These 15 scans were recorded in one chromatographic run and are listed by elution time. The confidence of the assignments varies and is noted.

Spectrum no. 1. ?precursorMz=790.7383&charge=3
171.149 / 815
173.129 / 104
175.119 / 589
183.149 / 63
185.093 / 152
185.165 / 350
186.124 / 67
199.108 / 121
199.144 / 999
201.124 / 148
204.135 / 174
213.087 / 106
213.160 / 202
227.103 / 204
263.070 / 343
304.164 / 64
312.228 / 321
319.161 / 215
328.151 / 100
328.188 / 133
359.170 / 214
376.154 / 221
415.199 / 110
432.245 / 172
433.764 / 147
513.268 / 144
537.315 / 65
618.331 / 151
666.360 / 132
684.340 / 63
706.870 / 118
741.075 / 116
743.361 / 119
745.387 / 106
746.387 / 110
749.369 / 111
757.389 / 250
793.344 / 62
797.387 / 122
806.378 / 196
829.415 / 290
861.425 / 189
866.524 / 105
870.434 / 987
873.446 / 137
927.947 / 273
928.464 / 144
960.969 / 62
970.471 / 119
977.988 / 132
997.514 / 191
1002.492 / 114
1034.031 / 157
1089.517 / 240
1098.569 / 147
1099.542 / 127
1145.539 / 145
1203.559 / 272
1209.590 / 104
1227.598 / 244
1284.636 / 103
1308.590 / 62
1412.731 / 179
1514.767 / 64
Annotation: no ion series assigned
Putative IDs: not identified

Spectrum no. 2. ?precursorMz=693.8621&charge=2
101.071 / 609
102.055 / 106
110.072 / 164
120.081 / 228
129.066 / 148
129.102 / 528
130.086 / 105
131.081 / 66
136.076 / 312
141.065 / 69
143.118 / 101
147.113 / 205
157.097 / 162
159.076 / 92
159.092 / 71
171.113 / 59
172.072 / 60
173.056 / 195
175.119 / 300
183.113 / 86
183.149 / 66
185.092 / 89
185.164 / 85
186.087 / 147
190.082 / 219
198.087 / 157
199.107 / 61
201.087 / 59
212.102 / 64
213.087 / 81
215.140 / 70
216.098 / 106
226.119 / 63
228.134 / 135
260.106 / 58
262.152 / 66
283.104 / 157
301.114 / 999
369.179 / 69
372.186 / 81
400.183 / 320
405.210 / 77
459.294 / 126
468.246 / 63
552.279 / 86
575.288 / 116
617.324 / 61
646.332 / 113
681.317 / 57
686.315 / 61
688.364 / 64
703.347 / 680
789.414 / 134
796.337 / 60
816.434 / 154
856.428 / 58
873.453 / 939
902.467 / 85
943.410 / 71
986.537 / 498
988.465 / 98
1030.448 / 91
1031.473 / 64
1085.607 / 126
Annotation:
101.071	imm(Q)
129.102	y1-H2O
986.537	y8
400.183	b4
147.113	y1
816.434	y6
102.055	imm(E)
130.086	y1-NH3
552.279	b6-H2O
372.186	a4
681.317	b7-NH3
Putative IDs:
* AQEAGLQQEQRK at M+1: 35%
* AQEALGQQEQRK at M+1: 30%
* another sequence or form: 35%

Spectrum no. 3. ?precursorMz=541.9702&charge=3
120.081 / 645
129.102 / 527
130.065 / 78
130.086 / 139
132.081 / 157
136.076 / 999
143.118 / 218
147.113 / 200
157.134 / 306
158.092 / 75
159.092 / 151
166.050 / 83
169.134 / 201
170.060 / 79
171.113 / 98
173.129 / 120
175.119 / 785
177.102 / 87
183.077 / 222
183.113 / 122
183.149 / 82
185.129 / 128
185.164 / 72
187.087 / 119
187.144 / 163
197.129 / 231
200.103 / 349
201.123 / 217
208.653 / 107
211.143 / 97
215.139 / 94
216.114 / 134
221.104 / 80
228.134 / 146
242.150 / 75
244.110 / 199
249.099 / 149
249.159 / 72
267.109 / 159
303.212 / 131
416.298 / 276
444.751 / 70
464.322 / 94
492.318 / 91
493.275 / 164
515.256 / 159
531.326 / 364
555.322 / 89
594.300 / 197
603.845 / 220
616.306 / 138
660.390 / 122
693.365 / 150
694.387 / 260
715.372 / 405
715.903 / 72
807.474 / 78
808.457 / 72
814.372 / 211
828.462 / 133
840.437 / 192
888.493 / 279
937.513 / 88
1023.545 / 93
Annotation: no ion series assigned
Putative IDs: unknown

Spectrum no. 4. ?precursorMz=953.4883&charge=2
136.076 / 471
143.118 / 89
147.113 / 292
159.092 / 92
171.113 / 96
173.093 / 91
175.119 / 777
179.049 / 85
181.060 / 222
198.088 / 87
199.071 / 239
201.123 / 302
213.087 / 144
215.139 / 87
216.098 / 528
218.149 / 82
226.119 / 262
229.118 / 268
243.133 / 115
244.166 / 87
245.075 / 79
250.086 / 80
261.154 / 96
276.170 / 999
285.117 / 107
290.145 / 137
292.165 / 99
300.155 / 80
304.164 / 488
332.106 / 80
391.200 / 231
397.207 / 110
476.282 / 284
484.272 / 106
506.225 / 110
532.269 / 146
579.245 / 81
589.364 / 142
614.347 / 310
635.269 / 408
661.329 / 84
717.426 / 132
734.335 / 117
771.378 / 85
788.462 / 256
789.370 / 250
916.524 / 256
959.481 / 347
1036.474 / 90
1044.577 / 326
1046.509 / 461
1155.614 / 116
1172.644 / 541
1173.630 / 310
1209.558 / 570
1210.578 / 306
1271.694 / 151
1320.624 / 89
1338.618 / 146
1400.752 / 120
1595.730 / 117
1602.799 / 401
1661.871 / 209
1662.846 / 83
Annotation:
276.170	a2
175.119	y1
1172.644	y10
304.164	b2
635.269	b5
1602.799	y14
1044.577	y9
201.123	internal-LS
476.282	y4
229.118	internal-EV
916.524	y8
788.462	y7
391.200	b3
1271.694	y11
589.364	y5
717.426	y6
1400.752	y12
734.335	b6
1155.614	y10-NH3
506.225	b4
215.139	internal-TI
332.106	internal-SDE
245.075	internal-DE
Putative IDs:
* [+57.0215]-VFSDEVQQQAQLSTIR: 65%
* another sequence or form: 35%

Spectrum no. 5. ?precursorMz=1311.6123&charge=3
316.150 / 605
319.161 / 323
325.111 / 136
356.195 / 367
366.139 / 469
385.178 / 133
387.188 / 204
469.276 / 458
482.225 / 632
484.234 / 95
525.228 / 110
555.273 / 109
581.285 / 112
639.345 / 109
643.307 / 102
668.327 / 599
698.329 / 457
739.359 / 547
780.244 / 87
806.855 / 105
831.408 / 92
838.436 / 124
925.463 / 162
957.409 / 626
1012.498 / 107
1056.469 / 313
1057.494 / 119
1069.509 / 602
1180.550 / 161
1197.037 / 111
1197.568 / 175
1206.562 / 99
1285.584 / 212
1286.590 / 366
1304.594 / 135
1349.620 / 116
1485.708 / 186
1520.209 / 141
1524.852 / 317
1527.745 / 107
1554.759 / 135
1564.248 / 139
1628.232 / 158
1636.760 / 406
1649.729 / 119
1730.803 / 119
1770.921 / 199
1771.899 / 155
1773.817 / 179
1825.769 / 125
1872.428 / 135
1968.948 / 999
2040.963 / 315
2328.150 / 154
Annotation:
1968.948	y18
957.409	y8
316.150	b3
698.329	y5
1056.469	y9
1285.584	y11
387.188	b4
1485.708	y13
1773.817	y34++
1628.232	y31-H2O++
1520.209	y29++
1197.037	y22++
643.307	y11++
1206.562	y35+++
Putative IDs:
* SEVASSVFSSSSTQGVTN[+0.9840]HAPLSGESLTQVGSDC[+57.0215]YTVR: 40%
* SEVASSVFSSSSTQGVTNHAPLSGESLTQVGSDC[+57.0215]YTVR at M+1: 30%
* SEVASSVFSSSSTQ[+0.9840]GVTNHAPLSGESLTQVGSDC[+57.0215]YTVR: 5%
* another sequence or form: 25%

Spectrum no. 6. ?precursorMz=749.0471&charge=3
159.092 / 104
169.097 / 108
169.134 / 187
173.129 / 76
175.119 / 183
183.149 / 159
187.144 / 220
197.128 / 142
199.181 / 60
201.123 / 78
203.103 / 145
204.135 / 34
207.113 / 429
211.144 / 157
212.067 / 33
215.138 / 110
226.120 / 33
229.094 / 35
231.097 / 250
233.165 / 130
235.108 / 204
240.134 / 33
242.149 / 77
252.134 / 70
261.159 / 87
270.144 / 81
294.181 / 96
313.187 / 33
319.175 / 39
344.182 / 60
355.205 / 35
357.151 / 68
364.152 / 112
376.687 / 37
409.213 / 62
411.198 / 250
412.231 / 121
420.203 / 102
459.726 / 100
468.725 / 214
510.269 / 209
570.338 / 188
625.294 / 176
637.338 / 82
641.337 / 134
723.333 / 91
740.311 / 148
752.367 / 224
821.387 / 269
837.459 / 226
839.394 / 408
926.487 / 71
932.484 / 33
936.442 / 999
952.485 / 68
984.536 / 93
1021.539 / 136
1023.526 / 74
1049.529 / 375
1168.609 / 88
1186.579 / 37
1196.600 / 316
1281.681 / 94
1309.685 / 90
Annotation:
936.442	b8
207.113	internal-SF-CO
839.394	b7
1049.529	b9
1196.600	b10
821.387	b7-H2O
411.198	b7-H2O++
752.367	b6
468.725	b8++
510.269	y4
235.108	internal-SF
169.134	internal-PV-CO
175.119	y1
625.294	y5
183.149	internal-PI-CO
211.144	internal-PI
740.311	y6
197.128	internal-PV
1021.539	a9
233.165	internal-IF-CO
412.231	b3
420.203	b7++
459.726	b8-H2O++
1309.685	b11
1168.609	a10
261.159	internal-IF
637.338	b5
409.213	y3
319.175	b5++
376.687	b6++
226.120	internal-PQ
Putative IDs:
* [+57.0215]-RPTPQDSPIFLPVDDTSFR: 70%
* another sequence or form: 30%

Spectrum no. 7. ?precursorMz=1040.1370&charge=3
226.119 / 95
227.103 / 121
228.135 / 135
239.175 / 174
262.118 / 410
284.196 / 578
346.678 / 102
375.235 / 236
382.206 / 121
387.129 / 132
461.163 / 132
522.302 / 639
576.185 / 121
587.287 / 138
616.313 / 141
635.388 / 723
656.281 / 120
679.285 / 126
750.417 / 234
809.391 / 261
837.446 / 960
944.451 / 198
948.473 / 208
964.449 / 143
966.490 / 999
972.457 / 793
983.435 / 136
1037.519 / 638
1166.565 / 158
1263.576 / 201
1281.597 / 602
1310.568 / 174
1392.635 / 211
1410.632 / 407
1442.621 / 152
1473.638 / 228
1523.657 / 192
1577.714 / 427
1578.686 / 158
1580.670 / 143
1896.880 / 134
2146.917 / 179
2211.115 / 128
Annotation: no ion series assigned
Putative IDs: unidentified

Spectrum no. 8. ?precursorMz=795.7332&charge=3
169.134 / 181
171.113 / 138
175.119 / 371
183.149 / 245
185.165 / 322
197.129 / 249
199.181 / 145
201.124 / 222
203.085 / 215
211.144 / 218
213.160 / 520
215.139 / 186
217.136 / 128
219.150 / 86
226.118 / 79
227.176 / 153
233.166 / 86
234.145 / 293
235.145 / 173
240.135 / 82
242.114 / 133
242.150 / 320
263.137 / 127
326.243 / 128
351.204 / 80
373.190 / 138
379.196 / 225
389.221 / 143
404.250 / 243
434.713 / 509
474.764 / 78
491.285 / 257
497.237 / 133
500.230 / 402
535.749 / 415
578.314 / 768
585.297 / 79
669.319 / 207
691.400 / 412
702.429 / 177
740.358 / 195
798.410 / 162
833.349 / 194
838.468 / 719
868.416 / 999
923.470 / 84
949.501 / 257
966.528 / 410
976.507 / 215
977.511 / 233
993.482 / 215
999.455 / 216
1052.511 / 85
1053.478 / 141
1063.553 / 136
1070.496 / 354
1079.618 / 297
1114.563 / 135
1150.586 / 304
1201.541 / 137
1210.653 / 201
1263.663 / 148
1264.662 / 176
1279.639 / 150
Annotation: no ion series assigned
Putative IDs: unidentified

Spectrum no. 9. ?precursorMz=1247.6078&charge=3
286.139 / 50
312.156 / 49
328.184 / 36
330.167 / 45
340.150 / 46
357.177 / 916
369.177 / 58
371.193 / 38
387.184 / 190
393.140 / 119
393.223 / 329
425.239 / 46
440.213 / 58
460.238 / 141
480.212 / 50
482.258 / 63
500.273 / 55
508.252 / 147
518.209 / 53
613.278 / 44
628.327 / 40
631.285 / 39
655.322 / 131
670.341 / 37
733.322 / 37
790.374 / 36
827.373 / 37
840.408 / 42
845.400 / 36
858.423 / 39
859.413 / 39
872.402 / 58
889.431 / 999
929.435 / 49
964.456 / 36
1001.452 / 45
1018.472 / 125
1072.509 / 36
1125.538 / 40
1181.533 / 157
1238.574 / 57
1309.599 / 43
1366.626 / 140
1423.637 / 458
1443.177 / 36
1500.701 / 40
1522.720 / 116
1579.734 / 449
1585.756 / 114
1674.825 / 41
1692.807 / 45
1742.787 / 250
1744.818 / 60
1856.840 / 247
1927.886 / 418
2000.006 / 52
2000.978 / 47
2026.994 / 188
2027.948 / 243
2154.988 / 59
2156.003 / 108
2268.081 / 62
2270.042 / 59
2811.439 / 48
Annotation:
889.431	y7
357.177	b3
1423.637	y12
1579.734	y14
1927.886	y17
393.223	y3
1742.787	y15
1856.840	y16
1181.533	y9
508.252	y4
1366.626	y11
655.322	y5
1018.472	y8
1522.720	y13
1585.756	y29++
2156.003	y19
872.402	y7-NH3
286.139	internal-GLD
312.156	internal-DLT-H2O
340.150	b3-NH3
330.167	internal-DLT
1692.807	y31++
1001.452	y8-NH3
1309.599	y10
628.327	b6
1500.701	y27++
964.456	y17++
790.374	y14++
1443.177	y26++
Putative IDs:
* IQDLTGLDVSTAEELQ[+0.9840]VANYGVGGQYEPHFDFAR: 45%
* IQDLTGLDVSTAEELQVANYGVGGQYEPHFDFAR at M+1: 10%
* another sequence or form: 45%

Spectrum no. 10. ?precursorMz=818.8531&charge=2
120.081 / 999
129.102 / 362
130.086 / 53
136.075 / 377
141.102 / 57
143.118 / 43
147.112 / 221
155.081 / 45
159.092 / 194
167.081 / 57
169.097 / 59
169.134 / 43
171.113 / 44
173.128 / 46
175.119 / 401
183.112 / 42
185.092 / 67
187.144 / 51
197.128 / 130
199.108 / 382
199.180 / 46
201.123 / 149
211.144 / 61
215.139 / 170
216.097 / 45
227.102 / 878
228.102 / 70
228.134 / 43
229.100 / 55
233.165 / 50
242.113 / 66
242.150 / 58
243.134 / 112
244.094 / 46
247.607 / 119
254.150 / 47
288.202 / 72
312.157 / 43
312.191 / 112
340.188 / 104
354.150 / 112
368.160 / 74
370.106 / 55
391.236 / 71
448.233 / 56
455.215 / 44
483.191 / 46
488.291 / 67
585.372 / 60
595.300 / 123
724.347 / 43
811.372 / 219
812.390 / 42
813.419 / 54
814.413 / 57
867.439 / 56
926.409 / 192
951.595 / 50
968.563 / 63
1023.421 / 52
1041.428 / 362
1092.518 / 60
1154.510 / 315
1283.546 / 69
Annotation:
120.081	imm(F)
175.119	y1
1041.428	y8
1154.510	y9
811.372	y6
926.409	y7
595.300	y4
354.150	b3
340.188	internal-IPE
288.202	y2
1283.546	y10
448.233	y3
229.100	a2
1023.421	y8-H2O
483.191	b4
455.215	internal-PEID
724.347	y5
Putative IDs:
* C[+39.9949]IPEIDDSEFC[+57.0215]IR: 70%
* another sequence or form: 30%

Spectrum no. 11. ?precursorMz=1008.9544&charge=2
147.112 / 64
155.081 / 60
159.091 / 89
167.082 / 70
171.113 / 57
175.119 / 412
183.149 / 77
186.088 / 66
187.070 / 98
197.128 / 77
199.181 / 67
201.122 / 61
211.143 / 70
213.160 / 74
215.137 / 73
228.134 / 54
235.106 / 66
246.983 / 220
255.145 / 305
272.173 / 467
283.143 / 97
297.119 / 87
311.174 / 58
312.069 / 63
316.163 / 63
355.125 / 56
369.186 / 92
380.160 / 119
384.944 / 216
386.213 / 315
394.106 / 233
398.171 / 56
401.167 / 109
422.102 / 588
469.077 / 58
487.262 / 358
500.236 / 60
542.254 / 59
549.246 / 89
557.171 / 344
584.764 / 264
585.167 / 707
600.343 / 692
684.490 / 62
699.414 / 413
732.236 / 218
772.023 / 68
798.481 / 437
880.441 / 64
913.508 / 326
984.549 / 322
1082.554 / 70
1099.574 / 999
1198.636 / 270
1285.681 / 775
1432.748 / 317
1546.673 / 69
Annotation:
1099.574	y10
1285.681	y12
585.167	b4
600.343	y5
422.102	b3
272.173	y2
798.481	y7
699.414	y6
175.119	y1
487.262	y4
557.171	a4
913.508	y8
984.549	y9
1432.748	y13
386.213	y3
255.145	y2-NH3
1198.636	y11
394.106	a3
732.236	b5
380.160	internal-YFS-H2O
401.167	internal-VDAD
187.070	internal-DA
369.186	y3-NH3
197.128	internal-LT-H2O
213.160	internal-VL
215.137	internal-LT
1082.554	y10-NH3
235.106	internal-FS
398.171	internal-YFS
Putative IDs:
* C[+39.9949]DYYFSVDADVVLTNPR: 70%
* another sequence or form: 30%

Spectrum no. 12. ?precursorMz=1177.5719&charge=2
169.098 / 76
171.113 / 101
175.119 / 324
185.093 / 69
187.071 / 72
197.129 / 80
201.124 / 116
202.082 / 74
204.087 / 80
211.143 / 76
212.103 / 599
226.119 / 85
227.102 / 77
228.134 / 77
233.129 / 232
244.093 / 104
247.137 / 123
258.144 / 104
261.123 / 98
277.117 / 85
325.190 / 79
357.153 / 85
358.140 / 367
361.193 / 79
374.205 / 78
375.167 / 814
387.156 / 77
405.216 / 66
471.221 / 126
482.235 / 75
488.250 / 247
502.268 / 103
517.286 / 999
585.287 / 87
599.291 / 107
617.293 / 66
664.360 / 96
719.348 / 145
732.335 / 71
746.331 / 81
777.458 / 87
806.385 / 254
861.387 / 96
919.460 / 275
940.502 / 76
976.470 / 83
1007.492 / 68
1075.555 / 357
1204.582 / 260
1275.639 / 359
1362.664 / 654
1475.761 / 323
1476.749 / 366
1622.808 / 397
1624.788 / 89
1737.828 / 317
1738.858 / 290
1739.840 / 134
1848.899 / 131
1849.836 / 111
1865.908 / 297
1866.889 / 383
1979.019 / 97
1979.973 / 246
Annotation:
517.286	y4
375.167	b3
1362.664	y13
212.103	b2
1622.808	y15
1866.889	y17
358.140	b3-NH3
1275.639	y12
1075.555	y10
175.119	y1
1475.761	y14
1737.828	y16
919.460	y8
1204.582	y11
806.385	y7
488.250	b4
1979.973	y18
233.129	internal-PY-CO
719.348	y6
1848.899	y17-H2O
471.221	b4-NH3
201.124	internal-LS
1849.836	y17-NH3
599.291	b5-H2O
261.123	internal-PY
861.387	b7-H2O
357.153	b3-H2O
361.193	y2
374.205	internal-PYL
187.071	internal-EG
617.293	b5
Putative IDs:
* NPYLQ[+0.9840]DFLSAEGVLSSDGVWR: 98%
Formula: C106H156N26O35
Calculated mass: 2353.1226 Da
Matched intensity: 71%
Bond coverage: 16 of 20

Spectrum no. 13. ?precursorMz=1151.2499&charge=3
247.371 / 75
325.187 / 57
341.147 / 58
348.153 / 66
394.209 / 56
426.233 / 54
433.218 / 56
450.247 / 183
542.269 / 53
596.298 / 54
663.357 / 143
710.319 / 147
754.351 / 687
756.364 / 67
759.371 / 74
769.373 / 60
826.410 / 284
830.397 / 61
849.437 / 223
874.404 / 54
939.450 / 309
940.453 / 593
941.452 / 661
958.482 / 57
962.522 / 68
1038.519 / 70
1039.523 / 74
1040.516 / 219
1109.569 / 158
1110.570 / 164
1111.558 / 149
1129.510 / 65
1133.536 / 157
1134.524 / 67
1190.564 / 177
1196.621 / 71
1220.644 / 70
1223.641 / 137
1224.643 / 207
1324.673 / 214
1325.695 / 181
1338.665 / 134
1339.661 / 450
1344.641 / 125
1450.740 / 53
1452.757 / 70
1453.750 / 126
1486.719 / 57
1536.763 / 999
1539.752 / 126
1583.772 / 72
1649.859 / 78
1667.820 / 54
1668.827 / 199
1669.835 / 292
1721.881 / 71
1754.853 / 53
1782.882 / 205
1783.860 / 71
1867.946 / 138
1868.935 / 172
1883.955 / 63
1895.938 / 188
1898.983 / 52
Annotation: no ion series assigned
Putative IDs: unidentified

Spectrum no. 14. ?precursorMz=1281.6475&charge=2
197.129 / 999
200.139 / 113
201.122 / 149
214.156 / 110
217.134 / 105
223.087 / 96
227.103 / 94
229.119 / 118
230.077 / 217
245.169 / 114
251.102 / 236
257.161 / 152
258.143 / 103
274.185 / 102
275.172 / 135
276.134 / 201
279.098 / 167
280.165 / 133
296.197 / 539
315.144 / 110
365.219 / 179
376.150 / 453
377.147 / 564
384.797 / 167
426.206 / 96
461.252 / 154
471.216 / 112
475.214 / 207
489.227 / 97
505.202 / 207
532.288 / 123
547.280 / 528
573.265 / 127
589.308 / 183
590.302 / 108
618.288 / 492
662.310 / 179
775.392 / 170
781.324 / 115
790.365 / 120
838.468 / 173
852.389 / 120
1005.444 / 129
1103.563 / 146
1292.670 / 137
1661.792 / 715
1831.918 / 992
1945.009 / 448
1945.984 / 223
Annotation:
1831.918	y17
1661.792	y15
377.147	b3
547.280	y5
618.288	b5
1945.009	y18
230.077	b2
505.202	b4
276.134	internal-FQ
662.310	y6
257.161	y2-NH3
201.122	internal-LS
1103.563	y10
790.365	y7
229.119	internal-EV
274.185	y2
Putative IDs:
* NDFQLIGIQD[-18.0106]GYLSLLQDSGEVR: 80%
* another sequence or form: 20%

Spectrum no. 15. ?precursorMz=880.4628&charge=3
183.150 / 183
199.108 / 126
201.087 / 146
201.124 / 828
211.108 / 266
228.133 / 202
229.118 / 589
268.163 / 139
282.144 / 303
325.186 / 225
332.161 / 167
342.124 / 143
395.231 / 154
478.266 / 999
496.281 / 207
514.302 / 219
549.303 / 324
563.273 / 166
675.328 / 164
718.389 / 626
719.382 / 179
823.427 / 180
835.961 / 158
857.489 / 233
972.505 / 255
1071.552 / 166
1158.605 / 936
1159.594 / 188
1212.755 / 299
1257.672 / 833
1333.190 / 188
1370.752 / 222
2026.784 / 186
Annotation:
478.266	b5-H2O
1158.605	y10
1257.672	y11
549.303	b6-H2O
282.144	b3
211.108	b2
972.505	y8
857.489	y7
1370.752	y12
514.302	y4
496.281	b5
395.231	b4
201.087	internal-EA
Putative IDs:
* IN[-17.0265]ALTAASEAAC[+57.0215]LIVSVDETIKNPR: 30%
* another sequence or form: 70%

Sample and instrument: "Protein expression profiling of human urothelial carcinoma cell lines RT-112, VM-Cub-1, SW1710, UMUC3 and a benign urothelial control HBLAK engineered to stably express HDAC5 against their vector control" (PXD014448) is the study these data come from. Organism: Homo sapiens. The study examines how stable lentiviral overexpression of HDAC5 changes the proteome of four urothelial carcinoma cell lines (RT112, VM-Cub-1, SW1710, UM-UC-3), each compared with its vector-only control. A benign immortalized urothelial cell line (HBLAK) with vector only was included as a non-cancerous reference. Sample details: strain: UM-UC-3; material: cultured cells; genotype: HDAC5 overexpression (lentiviral); health: urothelial carcinoma; medium: DMEM GlutaMAX with 10% fetal calf serum. Enzyme: trypsin. Mass spectrometer Q Exactive, fragmentation HCD.